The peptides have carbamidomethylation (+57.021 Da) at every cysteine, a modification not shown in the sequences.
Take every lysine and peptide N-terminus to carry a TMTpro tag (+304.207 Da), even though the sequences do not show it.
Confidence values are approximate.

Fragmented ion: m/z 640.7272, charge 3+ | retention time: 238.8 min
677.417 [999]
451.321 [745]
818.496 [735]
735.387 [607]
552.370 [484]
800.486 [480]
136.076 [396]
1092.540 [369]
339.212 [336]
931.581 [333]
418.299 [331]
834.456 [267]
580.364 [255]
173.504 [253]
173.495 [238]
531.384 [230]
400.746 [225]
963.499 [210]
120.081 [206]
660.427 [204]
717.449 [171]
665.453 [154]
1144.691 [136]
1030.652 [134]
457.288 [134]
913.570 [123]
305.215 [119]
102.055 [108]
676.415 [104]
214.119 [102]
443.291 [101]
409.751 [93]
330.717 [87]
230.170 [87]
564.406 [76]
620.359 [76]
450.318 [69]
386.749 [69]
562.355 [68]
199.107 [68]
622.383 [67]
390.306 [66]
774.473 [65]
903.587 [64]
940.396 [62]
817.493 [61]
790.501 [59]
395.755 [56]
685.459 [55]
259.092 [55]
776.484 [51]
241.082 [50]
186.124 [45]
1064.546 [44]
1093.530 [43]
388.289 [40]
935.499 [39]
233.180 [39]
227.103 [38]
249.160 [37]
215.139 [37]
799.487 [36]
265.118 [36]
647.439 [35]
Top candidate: LLEGTIVNVPEK
Chance of being right: 99%
Chemical formula: C75[13C]14H152N16[15N]4O25
Precursor mass error: +0.5 ppm
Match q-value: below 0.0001
Species: Mus musculus
Precursor neutral mass: 1919.160 Da
Identified fragments: {"451.321": "y1", "580.364": "y2", "677.417": "y3", "339.212": "y3^2", "776.484": "y4", "418.299": "b1", "531.384": "b2", "660.427": "b3", "717.449": "b4", "818.496": "b5", "931.581": "b6", "1030.652": "b7", "1144.691": "b8", "562.355": "y2-H2O", "800.486": "b5-H2O", "913.570": "b6-H2O", "390.306": "a1", "790.501": "a5", "903.587": "a6", "186.124": "internal-VN-CO", "199.107": "internal-PE-CO", "214.119": "internal-VN", "215.139": "internal-TI", "227.103": "internal-PE", "102.055": "immonium E", "305.215": "whole tag"}

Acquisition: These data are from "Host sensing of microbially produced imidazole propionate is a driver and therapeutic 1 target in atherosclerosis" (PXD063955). The material is from Mus musculus. Peptides were produced with trypsin as the protease. Which instrument and fragmentation? Orbitrap Fusion and HCD.